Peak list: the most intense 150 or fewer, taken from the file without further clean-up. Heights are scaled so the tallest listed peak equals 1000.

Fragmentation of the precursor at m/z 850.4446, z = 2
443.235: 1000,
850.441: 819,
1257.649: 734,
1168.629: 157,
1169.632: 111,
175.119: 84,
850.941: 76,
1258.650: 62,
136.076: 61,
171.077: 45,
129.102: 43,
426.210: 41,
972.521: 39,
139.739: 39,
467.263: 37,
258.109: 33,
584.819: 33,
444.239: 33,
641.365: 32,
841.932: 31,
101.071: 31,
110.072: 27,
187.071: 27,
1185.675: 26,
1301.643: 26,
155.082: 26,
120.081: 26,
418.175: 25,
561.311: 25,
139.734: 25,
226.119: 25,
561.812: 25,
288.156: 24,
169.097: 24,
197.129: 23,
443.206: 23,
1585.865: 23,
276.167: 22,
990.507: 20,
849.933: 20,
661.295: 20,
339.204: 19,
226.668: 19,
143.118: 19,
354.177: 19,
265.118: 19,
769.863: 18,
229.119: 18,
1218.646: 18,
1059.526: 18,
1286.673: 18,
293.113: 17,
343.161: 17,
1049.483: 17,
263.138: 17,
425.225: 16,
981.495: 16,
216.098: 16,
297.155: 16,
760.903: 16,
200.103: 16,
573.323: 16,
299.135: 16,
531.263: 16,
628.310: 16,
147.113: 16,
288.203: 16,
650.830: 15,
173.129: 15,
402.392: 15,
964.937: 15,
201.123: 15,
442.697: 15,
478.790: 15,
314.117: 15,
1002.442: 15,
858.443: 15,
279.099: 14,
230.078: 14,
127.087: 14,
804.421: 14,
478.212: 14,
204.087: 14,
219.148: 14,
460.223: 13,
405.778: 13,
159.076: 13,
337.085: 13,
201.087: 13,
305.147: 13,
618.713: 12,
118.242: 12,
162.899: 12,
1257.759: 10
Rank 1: IRELESMIGIDPGNR
Match confidence: 90%
Next best: n/a
PTMs: none; Monoisotopic mass: 1698.8723 Da; Error: +1.4 ppm; Share of listed intensity explained: 64%; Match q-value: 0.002; From protein: D-glutamate cyclase, mitochondrial (DGLUCY, Q7Z3D6); Position in protein: 295-309; Species: Homo sapiens
Peak labels:
mz,ion
443.235,y4
850.441,p(2+)
1257.649,b11
175.119,y1
850.941,p(2+) isotope
1258.650,b11 isotope
426.210,y4-NH3
972.521,b8
444.239,y4 isotope
641.365,b5
841.932,p-NH3(2+)
1301.643,y12
155.082,internal-PG
229.119,internal-ID
1059.526,y10
425.225,y4-H2O
201.123,internal-ID-CO
127.087,internal-PG-CO

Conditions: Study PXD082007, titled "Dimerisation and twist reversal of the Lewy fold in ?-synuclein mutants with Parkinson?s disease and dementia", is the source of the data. The sample is from Homo sapiens. Sample conditions: material: brain; extract: sarkosyl-insoluble fraction; clinical group: Parkinson's disease; method: label-free LC-MS/MS, Q Exactive Plus. The protease used was trypsin. The experiment used HCD for fragmentation.